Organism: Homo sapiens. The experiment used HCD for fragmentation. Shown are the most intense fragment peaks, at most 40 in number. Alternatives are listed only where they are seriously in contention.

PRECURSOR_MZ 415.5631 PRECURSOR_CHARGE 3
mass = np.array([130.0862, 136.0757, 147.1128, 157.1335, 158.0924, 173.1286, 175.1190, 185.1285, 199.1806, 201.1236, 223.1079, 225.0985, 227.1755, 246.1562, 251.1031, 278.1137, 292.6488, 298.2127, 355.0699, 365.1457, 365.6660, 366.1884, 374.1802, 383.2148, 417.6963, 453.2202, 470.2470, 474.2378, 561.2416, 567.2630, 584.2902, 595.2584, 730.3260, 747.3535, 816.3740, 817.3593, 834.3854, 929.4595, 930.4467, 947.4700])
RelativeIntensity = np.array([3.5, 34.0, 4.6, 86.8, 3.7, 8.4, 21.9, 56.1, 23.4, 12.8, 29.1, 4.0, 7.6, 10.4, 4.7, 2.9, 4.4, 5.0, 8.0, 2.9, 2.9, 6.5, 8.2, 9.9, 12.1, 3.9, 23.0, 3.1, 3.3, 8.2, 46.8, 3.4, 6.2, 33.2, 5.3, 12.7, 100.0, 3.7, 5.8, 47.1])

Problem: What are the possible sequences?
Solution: IAILSYNSHAR
Certainty: very high
Lower-ranked matches: nothing close

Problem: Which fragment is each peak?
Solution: 136.0757 = Imm-Y, 157.1335 = a2, 158.0924 = y1-NH3, 173.1286 = internal-LS-CO, 175.1190 = y1, 185.1285 = b2, 199.1806 = internal-IL-CO, 201.1236 = internal-LS, 223.1079 = internal-SY-CO, 225.0985 = internal-SH, 227.1755 = internal-IL, 246.1562 = y2, 251.1031 = internal-SY, 278.1137 = internal-YN, 292.6488 = y5++, 298.2127 = b3, 365.1457 = internal-SYN, 365.6660 = y6-NH3++, 366.1884 = y3-NH3, 374.1802 = y6++, 383.2148 = y3, 417.6963 = y7++, 453.2202 = y4-NH3, 470.2470 = y4, 474.2378 = y8++, 567.2630 = y5-NH3, 584.2902 = y5, 730.3260 = y6-NH3, 747.3535 = y6, 816.3740 = y7-H2O, 817.3593 = y7-NH3, 834.3854 = y7, 929.4595 = y8-H2O, 930.4467 = y8-NH3, 947.4700 = y8